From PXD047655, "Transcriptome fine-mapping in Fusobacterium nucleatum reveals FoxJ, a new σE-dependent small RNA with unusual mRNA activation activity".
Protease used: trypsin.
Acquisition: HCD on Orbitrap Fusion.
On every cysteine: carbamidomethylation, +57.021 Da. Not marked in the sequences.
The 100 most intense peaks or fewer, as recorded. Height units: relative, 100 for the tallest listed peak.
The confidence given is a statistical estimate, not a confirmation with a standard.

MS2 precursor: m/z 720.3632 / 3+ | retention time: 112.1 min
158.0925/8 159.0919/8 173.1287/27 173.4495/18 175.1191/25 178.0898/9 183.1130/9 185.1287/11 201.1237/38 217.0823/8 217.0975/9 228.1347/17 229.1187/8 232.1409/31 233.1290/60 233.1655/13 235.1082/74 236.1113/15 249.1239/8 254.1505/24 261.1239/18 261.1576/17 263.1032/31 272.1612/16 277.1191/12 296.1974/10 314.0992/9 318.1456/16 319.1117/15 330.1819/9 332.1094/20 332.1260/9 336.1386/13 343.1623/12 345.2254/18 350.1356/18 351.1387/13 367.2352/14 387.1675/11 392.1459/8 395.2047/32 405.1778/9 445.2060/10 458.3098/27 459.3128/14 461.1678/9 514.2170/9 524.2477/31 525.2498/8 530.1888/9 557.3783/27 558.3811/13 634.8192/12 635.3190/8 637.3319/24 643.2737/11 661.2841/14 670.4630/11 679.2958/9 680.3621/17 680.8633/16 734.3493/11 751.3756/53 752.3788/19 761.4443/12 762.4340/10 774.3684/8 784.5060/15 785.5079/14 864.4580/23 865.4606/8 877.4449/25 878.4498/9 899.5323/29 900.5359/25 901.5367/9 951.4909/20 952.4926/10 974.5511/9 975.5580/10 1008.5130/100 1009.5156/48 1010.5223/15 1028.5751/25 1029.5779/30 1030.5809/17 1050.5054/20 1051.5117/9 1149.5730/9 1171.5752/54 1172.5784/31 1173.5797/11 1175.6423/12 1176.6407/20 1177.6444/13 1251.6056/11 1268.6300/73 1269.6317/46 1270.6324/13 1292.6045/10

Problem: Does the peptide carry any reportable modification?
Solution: None.

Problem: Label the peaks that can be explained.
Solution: 175.1191 y1+, 232.1409 y2+, 395.2047 y3+, 524.2477 y4+, 637.3319 y5+, 751.3756 y6+, 864.4580 y7+, 951.4909 y8+, 1008.5130 y9+, 1171.5752 y10+, 1268.6300 y11+, 634.8192 y11++, 201.1237 b2+, 679.2958 b6+, 158.0925 y1-NH3+, 734.3493 y6-NH3+, 1251.6056 y11-NH3+, 183.1130 b2-H2O+, 661.2841 b6-H2O+, 774.3684 b7-H2O+, 173.1287 a2+, 314.0992 SED-H2O internal, 318.1456 PYG internal, 332.1094 SED internal, 332.1260 DFS-H2O internal, 350.1356 DFS internal, 392.1459 EDF internal, 405.1778 PYGS internal, 525.2498 y4+ isotope, 635.3190 y11++ isotope, 752.3788 y6+ isotope, 865.4606 y7+ isotope, 952.4926 y8+ isotope, 1009.5156 y9+ isotope, 1010.5223 y9+ 2nd isotope, 1172.5784 y10+ isotope, 1173.5797 y10+ 2nd isotope, 1269.6317 y11+ isotope, 1270.6324 y11+ 2nd isotope

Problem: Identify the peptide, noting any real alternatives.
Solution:
* LSEDFSLVPYGSLNLEYGR (firm, 99%)
Likely co-fragmented peptide: DFFEDNLVIIGR/2 at m/z 719.37, with 263.1032 b2+, 345.2254 y3+, 458.3098 y4+, 557.3783 y5+, 670.4630 y6+, 784.5060 y7+, 899.5323 y8+, 1028.5751 y9+, 1175.6423 y10+